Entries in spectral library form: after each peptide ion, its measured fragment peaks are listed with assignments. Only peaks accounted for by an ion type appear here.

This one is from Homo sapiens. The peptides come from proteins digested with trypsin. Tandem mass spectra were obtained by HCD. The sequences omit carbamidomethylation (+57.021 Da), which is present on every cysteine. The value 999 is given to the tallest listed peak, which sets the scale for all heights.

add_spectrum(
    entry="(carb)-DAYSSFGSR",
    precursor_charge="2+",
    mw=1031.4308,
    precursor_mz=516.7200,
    peaks=[(120.081, 33, "F immonium"), (131.045, 74, "a1"), (136.076, 494, "Y immonium"), (145.061, 18, "int(GS)"), (158.092, 22, "y1-NH3"), (159.040, 110, "b1"), (175.119, 88, "y1"), (202.082, 35, "a2"), (207.113, 60, "int(AY-CO)"), (223.107, 33, "int(YS-CO)"), (230.077, 209, "b2"), (235.107, 23, "int(AY)"), (245.123, 18, "y2-NH3"), (251.102, 36, "int(YS)"), (302.145, 33, "y3-NH3"), (319.172, 95, "y3"), (365.145, 31, "a3"), (393.139, 40, "b3"), (466.240, 137, "y4"), (553.272, 328, "y5"), (622.293, 53, "y6-H2O"), (640.303, 999, "y6"), (785.353, 36, "y7-H2O"), (803.366, 348, "y7"), (874.403, 143, "y8")]
)
Estimated confidence: confident

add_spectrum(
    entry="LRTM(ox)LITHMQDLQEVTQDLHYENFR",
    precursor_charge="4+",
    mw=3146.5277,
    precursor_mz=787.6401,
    peaks=[(101.071, 104, "Q immonium"), (102.056, 66, "E immonium"), (110.071, 999, "H immonium"), (120.081, 328, "F immonium"), (136.076, 318, "Y immonium"), (173.128, 91, "int(VT-CO)"), (175.119, 316, "y1"), (201.123, 192, "int(VT)"), (216.098, 75, "int(QD-CO)"), (230.113, 94, "int(TQ)"), (244.092, 120, "int(QD)"), (251.149, 89, "int(LH)"), (258.108, 107, "int(QE)"), (322.187, 81, "y2"), (345.139, 114, "int(TQD)"), (357.176, 106, "int(QDL)"), (375.130, 80, "int(MQD)"), (433.201, 245, "y6²⁺"), (436.230, 154, "y3"), (489.742, 81, "y7²⁺"), (491.779, 189, "b8²⁺"), (565.272, 270, "y4"), (621.328, 87, "b10²⁺"), (631.357, 87, "b5"), (678.841, 337, "b11²⁺"), (680.445, 74, "b6-CH4SO"), (728.334, 741, "y5"), (735.381, 118, "b12²⁺"), (744.441, 145, "b6"), (781.494, 156, "b7-CH4SO"), (799.406, 116, "b13²⁺"), (827.481, 107, "b7-H2O"), (831.388, 66, "y13-NH3²⁺"), (845.491, 206, "b7"), (863.932, 164, "b14²⁺"), (865.394, 448, "y6"), (918.550, 88, "b8-CH4SO"), (978.473, 192, "y7"), (982.551, 65, "b8"), (1093.501, 145, "y8"), (1221.564, 98, "y9"), (1322.615, 179, "y10")]
)
Estimated confidence: confident